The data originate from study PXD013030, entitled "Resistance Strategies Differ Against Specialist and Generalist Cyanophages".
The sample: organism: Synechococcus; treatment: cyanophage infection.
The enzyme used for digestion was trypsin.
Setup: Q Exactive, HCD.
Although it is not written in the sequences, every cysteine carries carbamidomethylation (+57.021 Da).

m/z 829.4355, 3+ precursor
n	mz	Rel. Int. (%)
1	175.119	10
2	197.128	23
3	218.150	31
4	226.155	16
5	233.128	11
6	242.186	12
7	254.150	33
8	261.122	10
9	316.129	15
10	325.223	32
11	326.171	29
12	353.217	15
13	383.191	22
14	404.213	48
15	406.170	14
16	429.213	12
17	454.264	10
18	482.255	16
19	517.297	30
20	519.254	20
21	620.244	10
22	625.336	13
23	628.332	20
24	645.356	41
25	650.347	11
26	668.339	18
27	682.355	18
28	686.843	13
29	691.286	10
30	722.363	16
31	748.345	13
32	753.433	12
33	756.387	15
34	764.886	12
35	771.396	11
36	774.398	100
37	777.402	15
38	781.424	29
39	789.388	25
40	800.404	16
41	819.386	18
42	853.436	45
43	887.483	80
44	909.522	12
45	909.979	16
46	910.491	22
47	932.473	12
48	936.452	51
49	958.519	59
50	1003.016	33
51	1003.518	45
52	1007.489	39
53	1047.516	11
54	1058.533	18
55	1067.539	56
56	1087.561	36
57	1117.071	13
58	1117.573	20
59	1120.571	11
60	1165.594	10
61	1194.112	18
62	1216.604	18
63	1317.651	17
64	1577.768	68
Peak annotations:
int(PV) 197.13
y2 218.15
a3 226.16
int(PY-CO) 233.13
int(LK) 242.19
b3 254.15
int(PY) 261.12
int(EW) 316.13
a4 325.22
int(PVE) 326.17
b4 353.22
int(GPVE) 383.19
y4 404.21
int(EWL) 429.21
y5 517.30
int(PVEWL) 625.34
y6-NH3 628.33
y6 645.36
b6 668.34
a7 753.43
y7-H2O 756.39
b13^2 764.89
y7 774.40
y20^3 777.40
b7 781.42
y14^2 789.39
b14^2 800.40
y15^2 853.44
y8 887.48
b8 909.52
y16^2 909.98
y9 958.52
y17^2 1003.02
y17^2+i 1003.52
y18-H2O^2 1058.53
y18^2 1067.54
y10 1087.56
y19^2 1117.07
y19^2+i 1117.57
y20^2 1165.59
y21^2 1194.11
y11 1216.60
y12 1317.65
y14 1577.77
Best candidate: VGPVEWLKPYTEEALEQLGEAK
Confidence in the match: high
Mods: none
Calculated monoisotopic mass: 2485.2741 Da
Cleavages seen: 18 of 21
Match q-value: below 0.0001
Measured neutral mass: 2485.285 Da
Residues whose order the peaks leave open: P9-Y10, G19-E20, A21-K22